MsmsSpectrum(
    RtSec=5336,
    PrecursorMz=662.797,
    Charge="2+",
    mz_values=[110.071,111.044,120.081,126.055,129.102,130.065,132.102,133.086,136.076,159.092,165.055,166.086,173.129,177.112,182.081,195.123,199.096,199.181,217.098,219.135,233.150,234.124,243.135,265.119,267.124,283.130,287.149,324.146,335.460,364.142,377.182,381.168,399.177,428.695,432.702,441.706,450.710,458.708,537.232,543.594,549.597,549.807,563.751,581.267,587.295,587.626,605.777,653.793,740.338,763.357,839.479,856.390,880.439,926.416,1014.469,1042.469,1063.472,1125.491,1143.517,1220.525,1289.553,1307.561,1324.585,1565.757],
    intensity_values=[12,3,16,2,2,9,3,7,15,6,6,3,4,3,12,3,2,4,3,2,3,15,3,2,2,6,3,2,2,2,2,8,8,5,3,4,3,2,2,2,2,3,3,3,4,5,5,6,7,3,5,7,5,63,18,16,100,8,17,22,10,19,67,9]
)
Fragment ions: {"y1": 182.081, "y2": 283.130, "y5": 740.338, "y6": 926.416, "y7": 1063.472, "y8^2+": 605.777, "b3": 399.177, "b6": 856.390, "b6^2+": 428.695, "b7": 1042.469, "b8": 1143.517, "y2-H2O": 265.119, "b3-H2O": 381.168, "b8-H2O": 1125.491, "b8-NH3^2+": 563.751, "a2": 234.124, "a7": 1014.469, "p-H2O^2+": 653.793, "p": 1324.585, "internal HW": 324.146, "Imm-H": 110.071, "Imm-F": 120.081, "Imm-Y": 136.076, "Imm-W": 159.092}
Candidate sequences:
#1 NFHWRDWTY (0.99)
Mods: none
Elemental formula: C64H77N17O15
Monoisotopic mass: 1323.5785 Da
Share of listed intensity explained: 70%
Backbone bonds with an ion: 7 of 8
Protein match: Cyanocobalamin reductase / alkylcobalamin dealkylase (MMACHC, Q9Y4U1)
Residues: 197-205
Species: Homo sapiens
Measured neutral mass: 1323.579 Da
Stretches of unproven order: R5-D6

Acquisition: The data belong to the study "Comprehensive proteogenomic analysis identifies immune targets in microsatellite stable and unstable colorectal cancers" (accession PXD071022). The sample was sourced from Homo sapiens. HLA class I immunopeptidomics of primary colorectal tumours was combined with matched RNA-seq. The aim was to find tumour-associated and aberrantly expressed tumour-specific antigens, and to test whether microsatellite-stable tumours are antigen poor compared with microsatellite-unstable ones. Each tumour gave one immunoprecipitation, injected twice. Sample details: material: primary tumor tissue (colon); clinical group: colorectal adenocarcinoma; extract: HLA class I peptides (W6/32 immunoprecipitation). Digestion protocol: none (no protease). Spectra from Orbitrap Ascend.